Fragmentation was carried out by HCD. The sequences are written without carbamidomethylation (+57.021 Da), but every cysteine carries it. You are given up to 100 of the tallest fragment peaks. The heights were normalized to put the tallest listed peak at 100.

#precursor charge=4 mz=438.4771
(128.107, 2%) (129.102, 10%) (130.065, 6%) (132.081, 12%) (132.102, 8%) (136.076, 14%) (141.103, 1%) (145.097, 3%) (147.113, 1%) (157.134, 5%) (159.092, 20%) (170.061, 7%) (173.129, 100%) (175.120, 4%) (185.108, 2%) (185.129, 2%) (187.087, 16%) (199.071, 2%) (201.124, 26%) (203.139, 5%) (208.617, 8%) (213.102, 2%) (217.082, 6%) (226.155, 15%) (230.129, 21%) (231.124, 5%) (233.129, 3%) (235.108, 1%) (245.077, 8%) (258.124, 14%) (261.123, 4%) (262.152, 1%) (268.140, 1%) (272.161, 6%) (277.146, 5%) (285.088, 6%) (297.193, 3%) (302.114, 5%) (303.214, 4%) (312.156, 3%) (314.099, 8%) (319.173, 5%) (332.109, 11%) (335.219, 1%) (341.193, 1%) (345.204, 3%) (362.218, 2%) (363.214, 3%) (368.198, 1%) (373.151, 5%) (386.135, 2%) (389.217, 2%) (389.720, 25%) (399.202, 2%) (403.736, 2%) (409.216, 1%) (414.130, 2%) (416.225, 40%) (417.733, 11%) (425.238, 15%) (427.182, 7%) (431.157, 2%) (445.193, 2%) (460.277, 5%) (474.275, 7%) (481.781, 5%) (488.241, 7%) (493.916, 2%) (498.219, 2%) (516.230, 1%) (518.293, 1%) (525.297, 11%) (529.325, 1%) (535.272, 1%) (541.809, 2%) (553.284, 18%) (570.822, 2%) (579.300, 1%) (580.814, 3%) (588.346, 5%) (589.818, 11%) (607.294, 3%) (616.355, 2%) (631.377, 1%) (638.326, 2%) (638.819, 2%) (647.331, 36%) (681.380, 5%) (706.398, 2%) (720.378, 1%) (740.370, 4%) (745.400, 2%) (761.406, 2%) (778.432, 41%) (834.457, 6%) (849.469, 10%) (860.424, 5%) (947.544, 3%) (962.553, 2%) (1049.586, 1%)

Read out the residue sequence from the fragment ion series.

With m/z 438.4771 and charge 4+, the precursor has a neutral mass of 1749.879 Da.

Reading from the C-terminal end, the y series starts at water plus a proton (19.018):
y1 175.120: +156.102 = R
y2 262.152: +87.032 = S
y3 319.173: +57.021 = G
y4 416.225: +97.052 = P
y5 553.284: +137.059 = H
y6 681.380: +128.096 = K
y7 778.432: +97.052 = P
y8 849.469: +71.037 = A
y9 962.553: +113.084 = L/I
y10 1049.586: +87.033 = S
Spacing between the final y ion and MH+: 701.30 = a gap, left open

Starting from a proton (1.007), the b series reads from the N-terminus:
b2 201.124: +200.117 = tentatively L/I + S, or T + V, order unknown
b3 272.161: +71.037 = A

From b 272.161, y 1049.586 and the neutral mass: 430.15 = a gap, left open

Putting the steps together: [200.117]A[430.15]SLAPKHPGSR. This is not a full sequence. L is written for L/I.

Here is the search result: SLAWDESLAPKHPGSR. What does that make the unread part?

200.117 = SL (calculated 200.116)
430.15 = WDE (calculated 430.149)
Peptide mass: 1749.880 Da (calculated).

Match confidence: 0.99
Matched peaks: 175.120 -> y1 | 262.152 -> y2 | 319.173 -> y3 | 416.225 -> y4 | 208.617 -> y4++ | 553.284 -> y5 | 277.146 -> y5++ | 681.380 -> y6 | 341.193 -> y6++ | 778.432 -> y7 | 389.720 -> y7++ | 849.469 -> y8 | 425.238 -> y8++ | 962.553 -> y9 | 481.781 -> y9++ | 1049.586 -> y10 | 525.297 -> y10++ | 589.818 -> y11++ | 647.331 -> y12++ | 740.370 -> y13++ | 493.916 -> y13+++ | 201.124 -> b2 | 272.161 -> b3 | 399.202 -> y4-NH3 | 535.272 -> y5-H2O | 268.140 -> y5-H2O++ | 761.406 -> y7-NH3 | 580.814 -> y11-H2O++ | 638.326 -> y12-H2O++ | 638.819 -> y12-NH3++ | 173.129 -> a2 | 157.134 -> int LA-CO | 185.129 -> int LA | 199.071 -> int ES-H2O | 217.082 -> int ES | 226.155 -> int PK | 230.129 -> int AW-CO | 245.077 -> int DE | 258.124 -> int AW | 297.193 -> int APK | 302.114 -> int WD | 314.099 -> int DES-H2O | 332.109 -> int DES | 363.214 -> int PKH | 373.151 -> int AWD | 431.157 -> int WDE | 445.193 -> int DESL | 159.092 -> imm(W)